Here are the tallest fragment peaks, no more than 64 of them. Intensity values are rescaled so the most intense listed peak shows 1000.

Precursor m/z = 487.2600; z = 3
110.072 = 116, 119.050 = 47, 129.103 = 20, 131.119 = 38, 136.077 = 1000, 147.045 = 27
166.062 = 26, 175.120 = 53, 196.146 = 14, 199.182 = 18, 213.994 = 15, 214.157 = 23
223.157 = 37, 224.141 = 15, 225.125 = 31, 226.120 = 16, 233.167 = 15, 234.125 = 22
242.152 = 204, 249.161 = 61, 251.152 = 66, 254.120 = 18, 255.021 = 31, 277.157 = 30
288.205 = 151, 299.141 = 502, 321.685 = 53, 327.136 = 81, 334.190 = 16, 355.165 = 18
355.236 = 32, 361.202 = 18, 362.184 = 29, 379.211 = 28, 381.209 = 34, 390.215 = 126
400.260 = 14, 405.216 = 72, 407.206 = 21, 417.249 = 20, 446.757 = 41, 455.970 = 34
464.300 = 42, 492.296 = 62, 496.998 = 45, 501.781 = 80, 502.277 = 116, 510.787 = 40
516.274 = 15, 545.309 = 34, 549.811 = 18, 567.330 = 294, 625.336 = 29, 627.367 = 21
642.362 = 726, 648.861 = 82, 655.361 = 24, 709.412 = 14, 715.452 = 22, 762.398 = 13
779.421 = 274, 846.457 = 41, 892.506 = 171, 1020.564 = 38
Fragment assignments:
175.120  y1
288.205  y2
417.249  y3
545.309  y4
642.362  y5
321.685  y5^2
779.421  y6
390.215  y6^2
892.506  y7
446.757  y7^2
1020.564  y8
510.787  y8^2
567.330  y9^2
648.861  y10^2
327.136  b2
625.336  y5-17
762.398  y6-17
381.209  y6-18^2
501.781  y8-18^2
502.277  y8-17^2
299.141  a2
214.157  internal LQ-28
223.157  internal IH-28
226.120  internal PQ
242.152  internal LQ
249.161  internal YL-28
251.152  internal IH
277.157  internal YL
355.165  internal PQE
355.236  internal LQI
379.211  internal QIH
405.216  internal YLQ
492.296  internal LQIH
110.072  imm H
136.077  imm Y
Sequence: YYLQIHPQELR
ID confidence: highly likely, 90%
Monoisotopic mass: 1458.7619 Da | Mass error: -2.6 ppm | Protein: DNA damage-binding protein 1 (DDB1, Q16531) | Species: Homo sapiens | Observed mass: 1458.758 Da | Residues the ladder does not order: none

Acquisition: Taxonomy: Homo sapiens. Dissociation method: HCD.